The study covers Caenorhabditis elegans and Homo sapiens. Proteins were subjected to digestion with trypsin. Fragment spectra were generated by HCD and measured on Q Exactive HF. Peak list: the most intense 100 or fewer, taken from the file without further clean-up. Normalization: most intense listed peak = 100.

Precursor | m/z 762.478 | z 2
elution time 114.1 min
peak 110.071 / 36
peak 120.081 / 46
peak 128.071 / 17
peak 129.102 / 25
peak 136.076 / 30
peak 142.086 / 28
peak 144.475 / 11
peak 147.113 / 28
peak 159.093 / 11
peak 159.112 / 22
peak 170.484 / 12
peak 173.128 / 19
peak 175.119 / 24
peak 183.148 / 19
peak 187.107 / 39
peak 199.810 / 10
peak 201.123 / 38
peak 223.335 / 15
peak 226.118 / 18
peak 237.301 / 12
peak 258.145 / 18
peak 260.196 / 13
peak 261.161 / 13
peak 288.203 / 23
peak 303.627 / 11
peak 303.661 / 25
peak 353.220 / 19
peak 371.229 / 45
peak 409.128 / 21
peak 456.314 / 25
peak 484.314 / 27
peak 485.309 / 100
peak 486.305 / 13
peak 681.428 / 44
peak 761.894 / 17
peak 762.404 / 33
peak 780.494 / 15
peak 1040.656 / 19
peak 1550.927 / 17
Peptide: K[Carboxymethyl]AIIIFVPVPQLK
Estimated confidence: 0.75
Alternative assignments: something else (confidence 0.25)
Observed mass: 1522.941 Da
Marked peaks: 120.08 is immonium F; 129.10 is y1-H2O+; 147.11 is y1+; 159.11 is a1+; 226.12 is internal-PQ; 258.15 is b2+; 260.20 is y2+; 261.16 is internal-IF; 353.22 is b3-H2O+; 371.23 is b3+; 484.31 is b4+; 485.31 is y4+; 681.43 is y6+; 780.49 is y7+; 1040.66 is y9+